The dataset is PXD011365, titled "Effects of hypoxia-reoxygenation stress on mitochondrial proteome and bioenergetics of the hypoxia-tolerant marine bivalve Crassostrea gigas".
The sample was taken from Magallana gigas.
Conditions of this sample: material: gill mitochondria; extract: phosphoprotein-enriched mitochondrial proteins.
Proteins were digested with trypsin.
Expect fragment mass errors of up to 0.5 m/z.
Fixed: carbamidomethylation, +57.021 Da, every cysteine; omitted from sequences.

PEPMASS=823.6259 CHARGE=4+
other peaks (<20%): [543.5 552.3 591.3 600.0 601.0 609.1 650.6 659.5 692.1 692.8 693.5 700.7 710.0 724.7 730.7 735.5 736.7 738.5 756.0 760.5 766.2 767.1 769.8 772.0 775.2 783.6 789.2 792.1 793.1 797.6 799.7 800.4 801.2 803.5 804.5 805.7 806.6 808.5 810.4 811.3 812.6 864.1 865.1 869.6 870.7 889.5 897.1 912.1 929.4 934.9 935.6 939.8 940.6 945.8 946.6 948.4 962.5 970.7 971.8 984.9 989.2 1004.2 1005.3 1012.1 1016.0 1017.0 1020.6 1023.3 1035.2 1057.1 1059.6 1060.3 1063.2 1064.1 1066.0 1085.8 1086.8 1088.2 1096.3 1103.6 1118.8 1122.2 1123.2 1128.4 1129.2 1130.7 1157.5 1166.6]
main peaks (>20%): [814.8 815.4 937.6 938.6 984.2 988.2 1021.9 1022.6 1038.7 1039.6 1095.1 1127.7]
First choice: LKESQNTCAALTTFQECDMSNLMEWRK
Certainty: firm, 99%
Alternative assignments: none
Elemental formula: C137H219N39O47S4; Theoretical neutral mass: 3290.4828 Da; Precursor error: -2.5 ppm; Matched intensity: 16%; Bonds covered: 6 of 26; Stretches of unproven order: L1-T7, C8-A10, Q15-K27
Marked peaks: 864.1 [y13²⁺], 937.6 [y14²⁺], 988.2 [y15²⁺], 1038.7 [y16²⁺], 1095.1 [y17²⁺], 801.2 [b7], 1103.6 [b10], 710.0 [b13²⁺]